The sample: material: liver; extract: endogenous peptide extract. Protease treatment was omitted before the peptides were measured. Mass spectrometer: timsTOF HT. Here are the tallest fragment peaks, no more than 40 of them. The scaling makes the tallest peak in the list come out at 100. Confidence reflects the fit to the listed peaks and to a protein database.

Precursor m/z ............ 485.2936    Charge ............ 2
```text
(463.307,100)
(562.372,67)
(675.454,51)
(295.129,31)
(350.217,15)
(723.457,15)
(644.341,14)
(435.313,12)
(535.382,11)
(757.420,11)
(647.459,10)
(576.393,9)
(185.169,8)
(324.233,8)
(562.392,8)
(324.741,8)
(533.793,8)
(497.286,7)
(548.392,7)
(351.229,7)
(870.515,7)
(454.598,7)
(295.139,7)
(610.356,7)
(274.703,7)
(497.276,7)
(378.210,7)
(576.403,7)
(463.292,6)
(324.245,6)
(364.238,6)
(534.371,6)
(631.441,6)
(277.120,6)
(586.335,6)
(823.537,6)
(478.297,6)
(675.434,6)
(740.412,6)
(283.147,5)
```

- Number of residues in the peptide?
  It contains 8 residues.

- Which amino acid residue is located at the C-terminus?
  Glutamate, i.e. E.

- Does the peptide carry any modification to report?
  None.

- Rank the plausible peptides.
  * VLLHVLFE	confident

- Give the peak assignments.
  295.129 = y2; 644.341 = y5; 757.420 = y6; 870.515 = y7; 463.307 = b4; 562.372 = b5; 675.454 = b6; 277.120 = y2-H2O; 647.459 = a6; 350.217 = internal LHV; 497.286 = internal HVLF

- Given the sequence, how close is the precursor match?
  From the calculated m/z, 485.2920, an error of +3.2 ppm follows.